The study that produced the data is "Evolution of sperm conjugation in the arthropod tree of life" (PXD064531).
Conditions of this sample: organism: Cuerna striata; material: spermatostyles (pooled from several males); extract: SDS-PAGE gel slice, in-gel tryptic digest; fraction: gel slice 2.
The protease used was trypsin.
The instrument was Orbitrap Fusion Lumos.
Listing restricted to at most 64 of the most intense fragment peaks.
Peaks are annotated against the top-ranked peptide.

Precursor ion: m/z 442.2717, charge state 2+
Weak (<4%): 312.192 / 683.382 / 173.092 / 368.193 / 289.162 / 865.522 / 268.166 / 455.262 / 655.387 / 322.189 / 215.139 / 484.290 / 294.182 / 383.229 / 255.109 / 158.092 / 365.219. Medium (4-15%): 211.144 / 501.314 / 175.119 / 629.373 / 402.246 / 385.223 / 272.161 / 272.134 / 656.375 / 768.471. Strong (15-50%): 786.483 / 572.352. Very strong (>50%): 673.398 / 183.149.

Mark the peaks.
175.119 → y1 +R
289.162 → y2 +N
402.246 → y3 +L
501.314 → y4 +V
572.352 → y5 +A
673.398 → y6 +T
786.483 → y7 +I
211.144 → b2 +PI
312.192 → b3 +T
383.229 → b4 +A
158.092 → y1-NH3
272.134 → y2-NH3
385.223 → y3-NH3
484.290 → y4-NH3
655.387 → y6-H2O
656.375 → y6-NH3
768.471 → y7-H2O
294.182 → b3-H2O
365.219 → b4-H2O
183.149 → a2
173.092 → internal-TA
215.139 → internal-IT
272.161 → internal-TAV

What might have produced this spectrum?
PITAVLNR, near certain

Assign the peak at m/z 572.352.
The m/z 572.352 peak is y5, meaning the last 5 residues (AVLNR), charge 1+.

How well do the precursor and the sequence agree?
Calculation gives m/z 442.2716, hence an error of +0.2 ppm.

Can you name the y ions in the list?
y1, y2, y3, y4, y5, y6 and y7.